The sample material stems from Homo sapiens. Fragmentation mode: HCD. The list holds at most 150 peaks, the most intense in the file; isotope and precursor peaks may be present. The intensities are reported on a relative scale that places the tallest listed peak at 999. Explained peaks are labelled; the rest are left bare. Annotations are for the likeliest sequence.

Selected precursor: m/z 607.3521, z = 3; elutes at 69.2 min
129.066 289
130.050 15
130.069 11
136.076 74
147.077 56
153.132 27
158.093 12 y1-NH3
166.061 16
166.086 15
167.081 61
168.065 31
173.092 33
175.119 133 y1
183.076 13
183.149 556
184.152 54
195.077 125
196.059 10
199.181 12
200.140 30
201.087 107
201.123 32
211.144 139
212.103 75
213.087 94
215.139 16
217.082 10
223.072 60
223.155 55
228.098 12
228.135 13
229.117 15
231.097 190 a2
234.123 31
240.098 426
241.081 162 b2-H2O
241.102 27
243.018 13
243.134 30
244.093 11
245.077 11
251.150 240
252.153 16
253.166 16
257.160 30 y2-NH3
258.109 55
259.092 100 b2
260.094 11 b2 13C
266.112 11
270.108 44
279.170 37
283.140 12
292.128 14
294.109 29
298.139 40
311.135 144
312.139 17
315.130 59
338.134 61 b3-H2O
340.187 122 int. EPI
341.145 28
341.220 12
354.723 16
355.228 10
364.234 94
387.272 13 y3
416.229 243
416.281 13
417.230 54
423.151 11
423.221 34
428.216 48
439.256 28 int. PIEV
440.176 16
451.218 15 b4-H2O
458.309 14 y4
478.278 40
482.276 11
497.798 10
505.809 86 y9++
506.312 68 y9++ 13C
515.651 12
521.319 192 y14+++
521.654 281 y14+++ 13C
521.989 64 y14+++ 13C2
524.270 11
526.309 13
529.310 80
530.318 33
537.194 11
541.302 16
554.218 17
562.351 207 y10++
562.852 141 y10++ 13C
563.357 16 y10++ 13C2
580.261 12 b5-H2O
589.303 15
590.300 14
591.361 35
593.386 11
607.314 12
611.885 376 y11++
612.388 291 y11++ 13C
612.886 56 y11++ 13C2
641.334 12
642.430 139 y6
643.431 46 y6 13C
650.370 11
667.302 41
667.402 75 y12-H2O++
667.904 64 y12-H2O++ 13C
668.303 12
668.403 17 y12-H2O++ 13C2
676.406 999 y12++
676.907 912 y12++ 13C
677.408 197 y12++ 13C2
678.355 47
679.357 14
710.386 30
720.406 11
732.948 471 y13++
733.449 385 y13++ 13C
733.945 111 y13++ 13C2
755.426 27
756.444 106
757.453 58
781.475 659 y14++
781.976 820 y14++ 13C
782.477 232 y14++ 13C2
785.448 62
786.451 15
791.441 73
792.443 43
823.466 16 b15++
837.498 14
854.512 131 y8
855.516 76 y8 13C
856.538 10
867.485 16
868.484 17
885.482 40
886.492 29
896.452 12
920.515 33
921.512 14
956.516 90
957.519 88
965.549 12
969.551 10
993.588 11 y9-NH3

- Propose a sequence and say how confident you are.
  1. EEPIEVIRPDIAALVR | 90%